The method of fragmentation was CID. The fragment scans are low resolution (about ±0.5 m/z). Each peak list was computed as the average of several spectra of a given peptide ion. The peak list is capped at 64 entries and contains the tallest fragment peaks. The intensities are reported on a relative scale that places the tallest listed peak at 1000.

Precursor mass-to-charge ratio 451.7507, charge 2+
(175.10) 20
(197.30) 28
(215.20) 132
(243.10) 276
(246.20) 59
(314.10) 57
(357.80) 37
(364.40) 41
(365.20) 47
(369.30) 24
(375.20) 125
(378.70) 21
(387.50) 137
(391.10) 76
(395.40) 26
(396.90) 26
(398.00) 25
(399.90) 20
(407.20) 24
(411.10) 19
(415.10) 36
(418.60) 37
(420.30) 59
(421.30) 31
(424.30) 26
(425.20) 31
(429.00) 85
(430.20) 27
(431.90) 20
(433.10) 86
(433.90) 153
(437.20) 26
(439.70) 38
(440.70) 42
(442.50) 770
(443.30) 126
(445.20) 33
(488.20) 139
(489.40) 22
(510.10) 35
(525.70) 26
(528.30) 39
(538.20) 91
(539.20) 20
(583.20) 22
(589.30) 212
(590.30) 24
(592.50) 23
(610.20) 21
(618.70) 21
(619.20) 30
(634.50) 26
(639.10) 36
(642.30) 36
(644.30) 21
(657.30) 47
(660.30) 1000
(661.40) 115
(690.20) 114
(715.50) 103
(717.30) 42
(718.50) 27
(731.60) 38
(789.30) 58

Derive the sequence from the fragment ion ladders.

Precursor m/z 451.7507, charge 2+, neutral mass 901.487 Da.

y-ion series, C-terminus onward, starting at 19.018 (water plus a proton):
y1 175.10: +156.08 = R
y2 246.20: +71.10 = A
y3 375.20: +129.00 = E
y4 488.20: +113.00 = L/I
y5 589.30: +101.10 = T
y6 660.30: +71.00 = A
y7 789.30: +129.00 = E
Step from the last y ion to MH+: 113.19 = L/I

For the b series, read from the N-terminus and start from a proton (1.007):
b2 243.10: +242.09 = possibly E + L/I, or K/Q + N
b3 314.10: +71.00 = A
b4 415.10: +101.00 = T
b5 528.30: +113.20 = L/I
b6 657.30: +129.00 = E
Delta mass, final b ion to full peptide (MH+ minus water): 227.18 = possibly A + R, or K/Q + V, or L/I + N

Answer: the peptide is LEATLEAR, with calculated mass 901.487 Da. These steps cannot tell L from I.

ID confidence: confident, 99%
Ions assigned: y1 = 175.10 | a2 = 215.20 | b2 = 243.10 | y2 = 246.20 | b3 = 314.10 | y3 = 375.20 | b4 = 415.10 | prec-H2O(2+) = 442.50 | y4 = 488.20 | y4 isotope = 489.40 | b5 = 528.30 | y5 = 589.30 | y5 isotope = 590.30 | y6-H2O = 642.30 | b6 = 657.30 | y6 = 660.30 | y6 isotope = 661.40 | y7 = 789.30